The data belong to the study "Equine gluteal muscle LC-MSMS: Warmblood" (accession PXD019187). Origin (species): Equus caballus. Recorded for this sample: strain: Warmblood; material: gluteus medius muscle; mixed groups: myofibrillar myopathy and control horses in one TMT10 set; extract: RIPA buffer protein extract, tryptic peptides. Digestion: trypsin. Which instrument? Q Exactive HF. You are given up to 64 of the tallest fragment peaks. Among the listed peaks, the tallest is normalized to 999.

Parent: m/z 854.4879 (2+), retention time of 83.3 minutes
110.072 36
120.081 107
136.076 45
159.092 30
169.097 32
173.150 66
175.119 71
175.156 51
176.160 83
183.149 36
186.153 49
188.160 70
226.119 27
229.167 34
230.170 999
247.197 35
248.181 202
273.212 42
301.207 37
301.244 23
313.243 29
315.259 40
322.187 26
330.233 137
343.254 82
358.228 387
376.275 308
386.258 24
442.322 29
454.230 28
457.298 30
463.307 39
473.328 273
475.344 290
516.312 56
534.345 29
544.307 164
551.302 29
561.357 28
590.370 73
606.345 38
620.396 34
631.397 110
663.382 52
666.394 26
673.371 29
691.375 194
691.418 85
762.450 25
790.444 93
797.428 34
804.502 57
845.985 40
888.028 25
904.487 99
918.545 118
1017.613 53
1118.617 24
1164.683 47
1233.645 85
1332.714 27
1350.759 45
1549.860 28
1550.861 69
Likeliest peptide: [+229.1629]-QWFVNLTDVK[+229.1629] (99%)
PTMs: a TMT 6/10/11-plex tag on the N-terminus and a TMT 6/10/11-plex tag on K10
Molecular formula: C75[13C]8H128N16[15N]2O20
Precursor mass error: -8.7 ppm
Cleavages seen: 9 of 9
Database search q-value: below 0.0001
Protein: Isoleucine--tRNA ligase, mitochondrial (IARS2, A0A3Q2I7V9)
Taxon: Equus caballus
Assigned peaks: 120.081 [immonium F]; 159.092 [immonium W]; 230.170 [cleaved tag]; 330.233 [a1]; 358.228 [b1]; 376.275 [y1]; 475.344 [y2]; 516.312 [a2]; 544.307 [b2]; 590.370 [y3]; 663.382 [a3]; 673.371 [b3-H2O]; 691.375 [b3]; 691.418 [y4]; 762.450 [a4]; 790.444 [b4]; 804.502 [y5]; 845.985 [prec-NH3 2+]; 904.487 [b5]; 918.545 [y6]; 1017.613 [y7]; 1118.617 [b7]; 1164.683 [y8]; 1233.645 [b8]; 1332.714 [b9]; 1350.759 [y9]